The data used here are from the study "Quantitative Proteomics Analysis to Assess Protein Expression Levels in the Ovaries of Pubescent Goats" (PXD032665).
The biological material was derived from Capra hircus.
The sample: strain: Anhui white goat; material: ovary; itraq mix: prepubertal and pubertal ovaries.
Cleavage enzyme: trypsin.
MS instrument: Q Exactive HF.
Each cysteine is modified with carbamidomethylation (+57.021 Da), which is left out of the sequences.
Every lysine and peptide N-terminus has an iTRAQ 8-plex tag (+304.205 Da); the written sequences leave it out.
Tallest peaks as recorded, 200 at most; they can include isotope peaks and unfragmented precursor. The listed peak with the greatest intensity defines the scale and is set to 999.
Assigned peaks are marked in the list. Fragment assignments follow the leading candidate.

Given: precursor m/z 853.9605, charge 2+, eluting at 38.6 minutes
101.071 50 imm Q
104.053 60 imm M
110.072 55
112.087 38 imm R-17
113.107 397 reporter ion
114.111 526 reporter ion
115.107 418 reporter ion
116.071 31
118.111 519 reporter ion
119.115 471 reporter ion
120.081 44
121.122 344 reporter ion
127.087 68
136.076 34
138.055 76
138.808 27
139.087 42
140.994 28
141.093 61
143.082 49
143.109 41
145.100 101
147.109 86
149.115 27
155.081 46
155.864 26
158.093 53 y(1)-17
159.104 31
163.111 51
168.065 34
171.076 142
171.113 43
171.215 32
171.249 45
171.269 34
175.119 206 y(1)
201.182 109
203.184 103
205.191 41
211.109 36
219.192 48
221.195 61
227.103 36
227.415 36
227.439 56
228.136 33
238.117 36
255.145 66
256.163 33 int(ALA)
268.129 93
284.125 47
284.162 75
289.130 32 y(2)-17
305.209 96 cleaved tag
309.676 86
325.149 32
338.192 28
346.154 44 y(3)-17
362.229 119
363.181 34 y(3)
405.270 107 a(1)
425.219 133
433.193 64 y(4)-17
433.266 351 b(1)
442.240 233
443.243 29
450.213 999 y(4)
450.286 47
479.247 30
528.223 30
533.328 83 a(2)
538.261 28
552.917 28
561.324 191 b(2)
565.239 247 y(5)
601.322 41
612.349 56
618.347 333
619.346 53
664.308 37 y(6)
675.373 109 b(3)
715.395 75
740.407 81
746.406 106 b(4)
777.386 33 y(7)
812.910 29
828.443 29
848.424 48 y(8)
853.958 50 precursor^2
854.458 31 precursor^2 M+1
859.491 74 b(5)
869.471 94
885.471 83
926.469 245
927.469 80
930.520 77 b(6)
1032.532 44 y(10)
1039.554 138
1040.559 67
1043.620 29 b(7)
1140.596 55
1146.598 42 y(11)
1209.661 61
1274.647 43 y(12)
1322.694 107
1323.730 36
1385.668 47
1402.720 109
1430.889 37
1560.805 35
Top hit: QQNALAIVN[Deamidated]SGMR
Match confidence: 0.99
Also possible: none
Theoretical neutral mass: 1705.9088 Da
Share of listed intensity explained: 56%
Bonds covered: 11 of 12
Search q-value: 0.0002